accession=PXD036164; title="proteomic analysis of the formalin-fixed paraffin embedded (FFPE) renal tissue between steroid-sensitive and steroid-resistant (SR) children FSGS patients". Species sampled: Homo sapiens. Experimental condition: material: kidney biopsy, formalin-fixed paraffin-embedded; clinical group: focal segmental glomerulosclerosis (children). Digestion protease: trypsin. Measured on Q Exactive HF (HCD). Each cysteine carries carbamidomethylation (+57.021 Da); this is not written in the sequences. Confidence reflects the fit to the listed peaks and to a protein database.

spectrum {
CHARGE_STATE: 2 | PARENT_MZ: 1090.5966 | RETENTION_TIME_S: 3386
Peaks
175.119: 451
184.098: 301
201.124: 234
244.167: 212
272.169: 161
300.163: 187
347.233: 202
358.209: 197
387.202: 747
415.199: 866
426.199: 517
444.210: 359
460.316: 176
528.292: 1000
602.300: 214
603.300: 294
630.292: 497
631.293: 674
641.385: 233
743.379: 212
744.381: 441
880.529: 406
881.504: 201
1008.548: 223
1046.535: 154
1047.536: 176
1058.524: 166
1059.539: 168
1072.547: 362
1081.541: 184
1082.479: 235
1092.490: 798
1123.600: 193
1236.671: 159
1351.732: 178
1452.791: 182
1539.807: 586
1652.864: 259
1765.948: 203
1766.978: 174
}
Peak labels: y2 at 244.167; y3 at 358.209; y6 at 641.385; y9 at 880.529; y11 at 1123.600; y12 at 1236.671; y13 at 1351.732; y14 at 1452.791; y15 at 1539.807; y17 at 1765.948; b2 at 415.199; b3 at 528.292; b14 at 1652.864; a1 at 201.124; a2 at 387.202
Best match: K(succ)WLISTDLDQPAAIAVNPK, 0.90
Molecular formula: C99H158N24O31 | Bonds covered: 12 of 18 | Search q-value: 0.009 | Protein's organism: Homo sapiens | Neutral mass: 2179.179 Da | Order not fixed by the main ion series: K1-W2, D9-Q10, P11-A13, A15-V16, P18-K19